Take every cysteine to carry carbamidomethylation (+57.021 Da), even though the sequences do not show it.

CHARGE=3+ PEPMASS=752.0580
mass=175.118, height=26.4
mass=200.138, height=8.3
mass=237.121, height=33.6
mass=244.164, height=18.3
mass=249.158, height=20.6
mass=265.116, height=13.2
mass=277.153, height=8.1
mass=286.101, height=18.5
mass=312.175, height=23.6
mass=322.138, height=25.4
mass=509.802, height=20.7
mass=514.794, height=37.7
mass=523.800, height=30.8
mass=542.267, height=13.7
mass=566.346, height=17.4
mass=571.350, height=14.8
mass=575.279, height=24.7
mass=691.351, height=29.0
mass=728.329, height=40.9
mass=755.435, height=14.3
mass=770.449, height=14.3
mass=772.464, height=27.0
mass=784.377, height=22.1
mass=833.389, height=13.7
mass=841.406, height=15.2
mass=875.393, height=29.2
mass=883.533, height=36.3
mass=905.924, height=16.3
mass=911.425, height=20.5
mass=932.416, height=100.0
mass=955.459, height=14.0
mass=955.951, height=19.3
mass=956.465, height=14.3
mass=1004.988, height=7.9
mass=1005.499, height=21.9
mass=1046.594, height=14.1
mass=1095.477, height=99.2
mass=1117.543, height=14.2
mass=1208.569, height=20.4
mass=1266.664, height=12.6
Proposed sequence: ISTRLPSKYLYGFGETEHR
Estimated confidence: 99%
Close rivals: none
Modifications: none
Formula: C102H156N28O30
Theoretical neutral mass: 2253.1542 Da
Precursor error: -0.9 ppm
Cleavages seen: 11 of 18
Protein's organism: Homo sapiens
Measured neutral mass: 2253.152 Da
Order not fixed by the main ion series: I1-L5, P6-S7, G14-E15, T16-E17
Annotation: 175.12 (y1); 312.18 (y2); 542.27 (y4); 728.33 (y6); 875.39 (y7); 932.42 (y8); 1095.48 (y9); 1208.57 (y10); 571.35 (b5); 755.44 (b7); 883.53 (b8); 1046.59 (b9); 523.80 (b9++); 833.39 (y14-H2O++); 514.79 (b9-H2O++); 249.16 (int YL-CO); 277.15 (int YL)

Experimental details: Derived from Homo sapiens. Experimental condition: material: urine; method: MStern blot, Q Exactive, 75 min gradient, DDA. The digesting enzyme was trypsin. The method of fragmentation was HCD.